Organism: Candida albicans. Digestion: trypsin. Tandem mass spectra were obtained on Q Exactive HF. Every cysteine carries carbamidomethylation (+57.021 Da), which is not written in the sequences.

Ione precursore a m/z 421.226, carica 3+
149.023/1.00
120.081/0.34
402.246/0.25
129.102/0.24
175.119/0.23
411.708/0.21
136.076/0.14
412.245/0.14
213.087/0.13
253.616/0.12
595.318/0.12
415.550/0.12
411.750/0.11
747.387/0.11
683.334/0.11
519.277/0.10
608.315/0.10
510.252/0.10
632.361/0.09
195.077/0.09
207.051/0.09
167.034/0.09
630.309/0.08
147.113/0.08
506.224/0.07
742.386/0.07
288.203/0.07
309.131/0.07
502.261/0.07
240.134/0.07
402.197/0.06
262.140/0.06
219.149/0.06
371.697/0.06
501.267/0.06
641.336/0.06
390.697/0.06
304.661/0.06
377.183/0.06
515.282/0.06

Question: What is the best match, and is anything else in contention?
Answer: {"KESGIDLEKDK": "99%"}

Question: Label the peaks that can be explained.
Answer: 129.102 y1-H2O, 147.113 y1, 240.134 b2-H2O, 262.140 y2, 402.197 b4, 415.550 prec-NH3+++, 501.267 y4-H2O, 515.282 b5, 519.277 y4, 630.309 b6, 632.361 y5, 747.387 y6